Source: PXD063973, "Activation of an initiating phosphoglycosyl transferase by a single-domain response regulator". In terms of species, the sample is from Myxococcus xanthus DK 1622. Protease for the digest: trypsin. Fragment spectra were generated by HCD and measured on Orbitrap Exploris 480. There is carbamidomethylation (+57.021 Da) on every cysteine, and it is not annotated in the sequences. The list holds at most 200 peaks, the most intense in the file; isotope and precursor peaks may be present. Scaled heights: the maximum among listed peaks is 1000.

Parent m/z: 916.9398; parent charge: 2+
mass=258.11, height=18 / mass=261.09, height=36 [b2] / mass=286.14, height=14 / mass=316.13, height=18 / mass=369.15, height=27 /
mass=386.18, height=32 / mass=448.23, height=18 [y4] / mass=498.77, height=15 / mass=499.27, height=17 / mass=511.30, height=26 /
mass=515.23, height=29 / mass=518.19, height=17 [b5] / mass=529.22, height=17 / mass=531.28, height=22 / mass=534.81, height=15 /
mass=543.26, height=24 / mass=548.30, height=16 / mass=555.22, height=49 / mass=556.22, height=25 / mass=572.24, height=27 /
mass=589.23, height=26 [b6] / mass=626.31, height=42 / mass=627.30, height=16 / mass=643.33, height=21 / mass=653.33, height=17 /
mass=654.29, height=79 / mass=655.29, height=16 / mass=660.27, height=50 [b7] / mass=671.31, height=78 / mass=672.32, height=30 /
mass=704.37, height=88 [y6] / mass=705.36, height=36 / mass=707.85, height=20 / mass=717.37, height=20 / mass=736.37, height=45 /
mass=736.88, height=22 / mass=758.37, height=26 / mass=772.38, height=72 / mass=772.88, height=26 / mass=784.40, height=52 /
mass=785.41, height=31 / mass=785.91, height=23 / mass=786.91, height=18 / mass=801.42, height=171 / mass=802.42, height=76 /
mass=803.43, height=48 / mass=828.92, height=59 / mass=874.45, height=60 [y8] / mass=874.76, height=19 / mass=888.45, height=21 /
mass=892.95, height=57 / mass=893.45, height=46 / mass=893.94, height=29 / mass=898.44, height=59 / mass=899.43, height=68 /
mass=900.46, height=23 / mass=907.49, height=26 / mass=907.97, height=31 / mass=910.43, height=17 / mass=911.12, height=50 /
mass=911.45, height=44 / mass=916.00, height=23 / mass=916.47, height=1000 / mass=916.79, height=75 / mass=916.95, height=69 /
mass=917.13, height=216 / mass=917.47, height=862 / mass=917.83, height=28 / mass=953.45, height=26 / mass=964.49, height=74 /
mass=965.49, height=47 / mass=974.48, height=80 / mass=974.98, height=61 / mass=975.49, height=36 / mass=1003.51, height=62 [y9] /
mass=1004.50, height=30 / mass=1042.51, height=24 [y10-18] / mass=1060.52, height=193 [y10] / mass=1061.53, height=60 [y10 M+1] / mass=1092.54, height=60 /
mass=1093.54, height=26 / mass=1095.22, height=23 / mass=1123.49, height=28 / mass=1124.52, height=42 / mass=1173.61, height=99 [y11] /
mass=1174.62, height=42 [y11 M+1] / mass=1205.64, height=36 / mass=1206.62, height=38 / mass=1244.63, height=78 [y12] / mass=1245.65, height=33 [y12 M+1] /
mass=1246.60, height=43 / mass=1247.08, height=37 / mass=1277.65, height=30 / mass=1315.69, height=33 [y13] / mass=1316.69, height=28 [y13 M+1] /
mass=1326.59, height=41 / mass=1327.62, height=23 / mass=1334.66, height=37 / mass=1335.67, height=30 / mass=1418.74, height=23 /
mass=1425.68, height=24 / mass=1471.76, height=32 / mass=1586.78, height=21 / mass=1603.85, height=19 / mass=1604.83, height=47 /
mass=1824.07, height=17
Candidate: MEADAAALGEAVQQAETK [0.99]
Molecular formula: C75H125N21O30S
Calculated mass: 1831.8622 Da
Precursor mass error: +1.6 ppm
Matched intensity: 15%
Source protein: Uncharacterized protein (MXAN_1142, Q1DD71)
Observed mass: 1831.865 Da
Residues the ladder does not order: M1-E2, A3-A5, A11-V12, A15-K18